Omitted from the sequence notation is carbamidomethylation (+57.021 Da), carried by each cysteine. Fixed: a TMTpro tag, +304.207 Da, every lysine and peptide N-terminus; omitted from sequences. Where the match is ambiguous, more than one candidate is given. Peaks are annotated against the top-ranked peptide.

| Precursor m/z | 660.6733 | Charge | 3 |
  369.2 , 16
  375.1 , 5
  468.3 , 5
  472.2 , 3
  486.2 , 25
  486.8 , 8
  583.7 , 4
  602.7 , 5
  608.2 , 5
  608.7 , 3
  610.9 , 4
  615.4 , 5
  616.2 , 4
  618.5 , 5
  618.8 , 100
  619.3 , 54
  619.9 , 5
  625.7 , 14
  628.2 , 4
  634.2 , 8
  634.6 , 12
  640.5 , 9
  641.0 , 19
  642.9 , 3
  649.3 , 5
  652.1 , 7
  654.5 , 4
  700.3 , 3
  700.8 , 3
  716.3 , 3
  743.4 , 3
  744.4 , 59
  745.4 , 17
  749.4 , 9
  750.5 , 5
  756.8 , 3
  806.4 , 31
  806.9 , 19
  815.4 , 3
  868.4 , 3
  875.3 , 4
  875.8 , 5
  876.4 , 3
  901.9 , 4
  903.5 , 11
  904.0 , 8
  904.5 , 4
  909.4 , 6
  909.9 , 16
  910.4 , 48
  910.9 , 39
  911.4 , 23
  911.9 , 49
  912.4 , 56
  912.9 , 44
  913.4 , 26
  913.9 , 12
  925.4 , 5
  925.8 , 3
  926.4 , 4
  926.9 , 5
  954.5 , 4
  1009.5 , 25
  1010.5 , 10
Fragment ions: y3 (369.2) | y7 (749.4) | y8 (912.4) | y9 (1009.5) | y11^2+ (618.8) | b1 (468.3) | b2 (615.4) | b3 (744.4) | b4 (815.4) | b5^2+ (486.2) | b11^2+ (806.4) | b13^2+ (903.5) | b5-NH3 (954.5) | b3 isotope (745.4) | y7 isotope (750.5) | y9 isotope (1010.5)
Possible peptides:
1) YFEARPYPPGEHGR (0.99)
Elemental formula: C85[13C]7H131N23[15N]2O24 | Theoretical neutral mass: 1978.9974 Da | Error: +0.3 ppm | Cleavages seen: 9 of 13 | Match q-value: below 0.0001 | Protein match: Small ribosomal subunit protein uS4 (rpsD, A0A291Q476) | Protein positions: 26-39 | Taxon: Streptomyces formicae | Precursor neutral mass: 1978.998 Da | Residues whose order the peaks leave open: P8-E11, H12-G13

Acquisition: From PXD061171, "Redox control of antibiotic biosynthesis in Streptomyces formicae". Sample from Streptomyces formicae. Peptides were produced with trypsin as the protease. Tandem mass spectra were obtained on Orbitrap Eclipse by means of CID fragmentation. Fragments were measured at unit resolution, so match them within 0.5 m/z.